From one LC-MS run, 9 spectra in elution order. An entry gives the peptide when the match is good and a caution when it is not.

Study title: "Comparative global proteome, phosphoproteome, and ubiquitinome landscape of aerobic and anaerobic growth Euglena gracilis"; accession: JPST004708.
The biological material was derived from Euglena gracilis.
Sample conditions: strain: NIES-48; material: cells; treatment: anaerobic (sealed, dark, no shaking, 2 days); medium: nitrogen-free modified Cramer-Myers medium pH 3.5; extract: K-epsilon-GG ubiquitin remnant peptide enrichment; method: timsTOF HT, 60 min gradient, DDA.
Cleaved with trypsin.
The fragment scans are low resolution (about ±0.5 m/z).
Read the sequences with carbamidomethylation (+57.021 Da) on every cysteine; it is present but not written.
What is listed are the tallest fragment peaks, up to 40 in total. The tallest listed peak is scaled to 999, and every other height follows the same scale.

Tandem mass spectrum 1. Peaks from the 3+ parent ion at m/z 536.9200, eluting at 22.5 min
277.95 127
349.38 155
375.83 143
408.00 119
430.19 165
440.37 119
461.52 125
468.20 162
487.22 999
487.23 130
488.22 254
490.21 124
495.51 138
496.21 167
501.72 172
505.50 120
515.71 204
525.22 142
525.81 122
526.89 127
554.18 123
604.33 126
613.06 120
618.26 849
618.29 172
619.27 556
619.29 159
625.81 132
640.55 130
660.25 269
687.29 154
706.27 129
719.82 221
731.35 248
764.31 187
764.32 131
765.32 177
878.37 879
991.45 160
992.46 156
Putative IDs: {"AFSHYSANLMGPEGK": "90%"}
Peak identities: {"487.22": "y5", "878.37": "b8", "618.26": "y6", "731.35": "y7", "764.31": "b7", "496.21": "b9(2+)", "430.19": "y4", "991.45": "b9"}

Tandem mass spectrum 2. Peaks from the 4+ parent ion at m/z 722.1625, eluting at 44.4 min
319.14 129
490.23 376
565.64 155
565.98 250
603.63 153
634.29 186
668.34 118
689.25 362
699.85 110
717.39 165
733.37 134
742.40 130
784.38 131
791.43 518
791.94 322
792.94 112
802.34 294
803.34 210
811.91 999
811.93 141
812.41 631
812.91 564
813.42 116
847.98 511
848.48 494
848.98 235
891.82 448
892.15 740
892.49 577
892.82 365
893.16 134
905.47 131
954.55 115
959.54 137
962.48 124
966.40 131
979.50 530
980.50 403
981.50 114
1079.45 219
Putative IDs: {"IVPEIM(ox)AKAKAKGVEIVLPVDFVTSSK": "90%"}
Peak identities: {"892.15": "y25(3+)", "979.50": "y9", "791.43": "b15(2+)", "847.98": "b16(2+)", "980.50": "y9 13C", "490.23": "y9(2+)", "565.98": "b16(3+)", "717.39": "y13(2+)", "959.54": "y18(2+)", "742.40": "a7", "962.48": "y9-17", "668.34": "y6", "954.55": "b18(2+)"}

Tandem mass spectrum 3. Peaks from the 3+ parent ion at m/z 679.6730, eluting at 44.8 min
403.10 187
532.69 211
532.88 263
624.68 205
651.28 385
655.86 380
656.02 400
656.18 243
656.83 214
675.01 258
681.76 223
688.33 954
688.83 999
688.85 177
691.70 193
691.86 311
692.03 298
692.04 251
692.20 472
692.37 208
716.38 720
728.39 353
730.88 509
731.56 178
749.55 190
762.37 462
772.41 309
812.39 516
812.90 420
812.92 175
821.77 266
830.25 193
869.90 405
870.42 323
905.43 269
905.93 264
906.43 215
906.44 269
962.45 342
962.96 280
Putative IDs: {"LNADTFPLTYHLISM(ox)ER": "99%"}
Peak identities: {"688.83": "y11(2+)", "812.39": "y13(2+)", "762.37": "y12(2+)", "869.90": "y14(2+)", "651.28": "y5", "962.45": "y16(2+)", "905.43": "y15(2+)", "532.88": "y8(2+)"}

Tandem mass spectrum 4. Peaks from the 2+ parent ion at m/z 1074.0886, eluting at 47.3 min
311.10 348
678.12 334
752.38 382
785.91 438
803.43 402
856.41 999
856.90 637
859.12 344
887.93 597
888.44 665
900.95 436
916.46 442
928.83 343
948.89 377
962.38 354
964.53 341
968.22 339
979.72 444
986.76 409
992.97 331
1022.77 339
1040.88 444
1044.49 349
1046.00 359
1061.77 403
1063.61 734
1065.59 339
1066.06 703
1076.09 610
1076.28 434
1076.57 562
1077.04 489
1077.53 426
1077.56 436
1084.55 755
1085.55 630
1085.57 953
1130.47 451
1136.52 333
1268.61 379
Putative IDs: {"QGAVAPLDVIVPAGNTGLEPTK": "60%"}
Peak identities: {"1084.55": "y11", "1063.61": "b11", "1085.55": "y11 13C", "916.46": "y9", "752.38": "b8", "964.53": "b10"}

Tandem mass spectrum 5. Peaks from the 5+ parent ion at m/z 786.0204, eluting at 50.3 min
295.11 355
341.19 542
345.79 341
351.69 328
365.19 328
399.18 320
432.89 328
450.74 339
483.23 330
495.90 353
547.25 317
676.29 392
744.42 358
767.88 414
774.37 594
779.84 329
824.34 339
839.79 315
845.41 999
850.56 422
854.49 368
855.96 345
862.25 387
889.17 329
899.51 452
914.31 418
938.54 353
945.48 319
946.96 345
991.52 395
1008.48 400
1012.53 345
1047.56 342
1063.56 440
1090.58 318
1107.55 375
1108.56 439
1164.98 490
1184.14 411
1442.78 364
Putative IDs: {"VAPGAKVLYLGAASGTTVSHVSDIVGPTGIVYAVEFSHR": "90%"}
Peak identities: {"845.41": "y7", "774.37": "y6", "899.51": "b9", "1008.48": "y8", "1107.55": "y9", "1012.53": "b10", "824.34": "y23(3+)", "399.18": "y3"}

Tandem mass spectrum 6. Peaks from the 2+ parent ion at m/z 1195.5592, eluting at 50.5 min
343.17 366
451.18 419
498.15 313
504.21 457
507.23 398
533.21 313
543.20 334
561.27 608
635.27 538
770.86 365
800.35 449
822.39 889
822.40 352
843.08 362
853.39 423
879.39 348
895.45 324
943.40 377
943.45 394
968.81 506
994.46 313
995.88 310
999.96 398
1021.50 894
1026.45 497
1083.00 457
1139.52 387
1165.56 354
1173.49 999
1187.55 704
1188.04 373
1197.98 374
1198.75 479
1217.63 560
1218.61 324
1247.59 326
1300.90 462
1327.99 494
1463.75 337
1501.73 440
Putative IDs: {"IDFQEFM(ox)VM(ox)PVGAANFSEGLR": "90%"}
Peak identities: {"1173.49": "b9", "1021.50": "y10", "822.39": "y7", "561.27": "y5", "1217.63": "y12", "1026.45": "b8", "504.21": "b4", "1139.52": "y20(2+)", "879.39": "y16(2+)", "1463.75": "y14", "1218.61": "y12 13C"}

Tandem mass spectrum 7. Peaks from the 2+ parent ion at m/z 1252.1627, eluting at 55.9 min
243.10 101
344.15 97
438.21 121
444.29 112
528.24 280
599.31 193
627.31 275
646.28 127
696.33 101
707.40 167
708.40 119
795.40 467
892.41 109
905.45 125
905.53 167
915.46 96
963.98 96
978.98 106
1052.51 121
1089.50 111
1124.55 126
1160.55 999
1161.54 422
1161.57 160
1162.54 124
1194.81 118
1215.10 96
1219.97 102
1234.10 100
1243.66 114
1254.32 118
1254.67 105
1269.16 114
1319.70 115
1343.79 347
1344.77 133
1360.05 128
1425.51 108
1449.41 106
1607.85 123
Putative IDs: {"EVVEAVSVM(ox)EAPPMIVVGLVGYAK": "90%"}
Peak identities: {"1160.55": "b11", "795.40": "b8-18", "1161.54": "b11 13C", "1343.79": "y13", "528.24": "b5", "627.31": "b6", "599.31": "a6", "707.40": "y7", "905.53": "y9", "1344.77": "y13 13C", "438.21": "y4", "1089.50": "b10", "696.33": "b7-18"}

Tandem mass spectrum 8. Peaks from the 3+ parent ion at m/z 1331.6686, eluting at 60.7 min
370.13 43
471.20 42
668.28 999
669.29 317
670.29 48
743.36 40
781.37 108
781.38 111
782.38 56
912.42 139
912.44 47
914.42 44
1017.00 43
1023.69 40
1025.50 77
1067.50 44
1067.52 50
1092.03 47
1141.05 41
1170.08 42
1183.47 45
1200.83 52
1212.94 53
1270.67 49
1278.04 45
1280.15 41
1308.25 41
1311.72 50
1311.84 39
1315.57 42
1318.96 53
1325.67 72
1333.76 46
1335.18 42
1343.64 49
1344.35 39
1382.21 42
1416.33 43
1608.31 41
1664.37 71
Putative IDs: {"EMQSEAGAAGALHGALAAGAIATTFTASQGLLLMIPNM(ox)YK": "60%"}
Peak identities: {"668.28": "y5", "669.29": "y5 13C", "912.42": "y7", "781.38": "y6", "1325.67": "precursor-18(3+)", "782.38": "y6 13C", "1343.64": "b29(2+)", "914.42": "b10-18", "1170.08": "y22-18(2+)"}

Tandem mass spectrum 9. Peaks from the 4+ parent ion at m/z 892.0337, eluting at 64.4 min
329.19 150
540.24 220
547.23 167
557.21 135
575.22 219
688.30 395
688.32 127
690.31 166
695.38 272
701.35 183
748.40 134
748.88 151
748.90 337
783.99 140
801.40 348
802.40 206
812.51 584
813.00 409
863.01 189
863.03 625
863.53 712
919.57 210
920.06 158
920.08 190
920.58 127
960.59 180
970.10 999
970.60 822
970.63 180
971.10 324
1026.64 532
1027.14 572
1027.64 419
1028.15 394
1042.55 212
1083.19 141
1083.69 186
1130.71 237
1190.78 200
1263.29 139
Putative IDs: {"MNSELLIQLGSLTLITLTGPLIIGIIFIRKGNL": "90%"}
Peak identities: {"970.10": "y18(2+)", "863.53": "y16(2+)", "812.51": "y15(2+)", "1027.14": "y19(2+)", "688.30": "b6", "801.40": "b7", "1130.71": "y10", "575.22": "b5", "1042.55": "b9", "919.57": "y17(2+)", "802.40": "b7 13C", "1083.69": "y20(2+)", "960.59": "y8", "547.23": "a5", "783.99": "y14(2+)", "557.21": "b5-18"}